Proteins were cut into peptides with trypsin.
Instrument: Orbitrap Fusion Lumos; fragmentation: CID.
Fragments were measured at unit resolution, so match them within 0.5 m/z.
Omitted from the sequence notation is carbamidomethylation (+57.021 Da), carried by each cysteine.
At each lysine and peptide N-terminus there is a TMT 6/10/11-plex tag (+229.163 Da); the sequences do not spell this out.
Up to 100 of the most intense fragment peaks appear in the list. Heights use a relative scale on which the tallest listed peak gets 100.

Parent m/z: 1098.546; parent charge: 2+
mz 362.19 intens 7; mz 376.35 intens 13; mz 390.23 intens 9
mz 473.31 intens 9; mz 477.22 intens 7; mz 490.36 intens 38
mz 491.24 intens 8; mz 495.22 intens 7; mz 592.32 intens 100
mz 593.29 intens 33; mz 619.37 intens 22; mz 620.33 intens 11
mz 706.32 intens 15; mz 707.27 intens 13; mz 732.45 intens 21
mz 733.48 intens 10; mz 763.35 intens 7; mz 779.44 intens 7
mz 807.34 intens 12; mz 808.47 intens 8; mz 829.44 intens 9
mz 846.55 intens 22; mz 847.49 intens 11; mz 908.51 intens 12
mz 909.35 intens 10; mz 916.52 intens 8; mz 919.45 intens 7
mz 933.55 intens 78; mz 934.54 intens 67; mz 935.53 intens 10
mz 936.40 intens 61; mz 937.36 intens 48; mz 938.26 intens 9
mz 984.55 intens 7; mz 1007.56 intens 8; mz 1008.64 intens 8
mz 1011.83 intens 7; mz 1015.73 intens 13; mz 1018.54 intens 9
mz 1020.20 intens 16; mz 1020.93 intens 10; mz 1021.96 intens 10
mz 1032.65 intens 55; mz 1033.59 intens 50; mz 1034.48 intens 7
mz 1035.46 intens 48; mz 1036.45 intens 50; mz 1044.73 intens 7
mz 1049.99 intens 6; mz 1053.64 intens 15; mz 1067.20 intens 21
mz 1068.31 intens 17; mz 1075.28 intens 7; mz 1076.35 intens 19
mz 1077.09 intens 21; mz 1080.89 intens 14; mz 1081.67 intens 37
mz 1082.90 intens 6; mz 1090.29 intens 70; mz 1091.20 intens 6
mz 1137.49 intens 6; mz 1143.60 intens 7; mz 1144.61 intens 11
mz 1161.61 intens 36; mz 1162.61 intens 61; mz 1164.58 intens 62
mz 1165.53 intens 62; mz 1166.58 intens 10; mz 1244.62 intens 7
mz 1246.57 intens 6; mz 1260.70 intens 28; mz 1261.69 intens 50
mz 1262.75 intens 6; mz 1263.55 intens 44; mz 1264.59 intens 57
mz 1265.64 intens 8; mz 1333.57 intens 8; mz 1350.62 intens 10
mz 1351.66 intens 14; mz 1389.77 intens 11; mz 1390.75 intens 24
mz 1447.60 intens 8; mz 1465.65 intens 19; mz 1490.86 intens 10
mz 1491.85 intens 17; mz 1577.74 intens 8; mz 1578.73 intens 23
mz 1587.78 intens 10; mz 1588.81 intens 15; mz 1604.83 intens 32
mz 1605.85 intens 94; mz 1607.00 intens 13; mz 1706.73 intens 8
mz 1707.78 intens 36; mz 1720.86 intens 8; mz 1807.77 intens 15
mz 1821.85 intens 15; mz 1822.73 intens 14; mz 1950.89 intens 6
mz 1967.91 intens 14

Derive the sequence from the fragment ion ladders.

The precursor has m/z 1098.546 and charge 2+, which gives a neutral mass of 2195.077 Da.

y ions: C-terminus first, starting mass water plus a proton (19.018):
y1 376.35: +357.33 = K(+229.16)
y2 490.36: +114.01 = N
y3 619.37: +129.01 = E
y4 732.45: +113.08 = L/I
y5 846.55: +114.10 = N
y6 933.55: +87.00 = S
y7 1032.65: +99.10 = V
y8 1161.61: +128.96 = E
y9 1260.70: +99.09 = V
y10 1389.77: +129.07 = E
y11 1490.86: +101.09 = T
y12 1604.83: +113.97 = N
From the last y ion to the whole peptide (MH+): 591.25 = a stretch that the mass alone does not identify

The b-ion series, read from the N-terminus, with a start of 1.007 (one proton):
b1 390.23: +389.22 = C(+57.02) with the terminal +229.16
b2 477.22: +86.99 = S
b3 592.32: +115.10 = D
b4 706.32: +114.00 = N
b5 807.34: +101.02 = T
b6 936.40: +129.06 = E
b7 1035.46: +99.06 = V
b8 1164.58: +129.12 = E
b9 1263.55: +98.97 = V
b10 1350.62: +87.07 = S
b12 1577.74: +227.12 = a gap (could be A + R, or L/I + N, or Q + V, in either order)
b13 1706.73: +128.99 = E
Mass difference, last b ion to MH+ minus H2O: 471.34 = a gap (could be K(+229.16) + N, in either order)

It matches CSDNTEVEVSNLENK, which is 2195.078 Da by calculation. Note that the steps do not separate L from I.

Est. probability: 99%
Fragment matches: 362.19 is a1, 376.35 is y1, 390.23 is b1, 473.31 is y2-NH3, 477.22 is b2, 490.36 is y2, 491.24 is y2 iso1, 592.32 is b3, 593.29 is b3 iso1, 619.37 is y3, 620.33 is y3 iso1, 706.32 is b4, 732.45 is y4, 733.48 is y4 iso1, 779.44 is a5, 807.34 is b5, 808.47 is b5 iso1, 829.44 is y5-NH3, 846.55 is y5, 847.49 is y5 iso1, 916.52 is y6-NH3, 919.45 is b6-NH3, 933.55 is y6, 936.40 is b6, 1007.56 is a7, 1032.65 is y7, 1035.46 is b7, 1143.60 is y8-H2O, 1144.61 is y8-NH3, 1161.61 is y8, 1164.58 is b8, 1246.57 is b9-NH3, 1260.70 is y9, 1263.55 is b9, 1333.57 is b10-NH3, 1350.62 is b10, 1389.77 is y10, 1447.60 is b11-NH3, 1490.86 is y11, 1577.74 is b12, 1587.78 is y12-NH3, 1604.83 is y12, 1706.73 is b13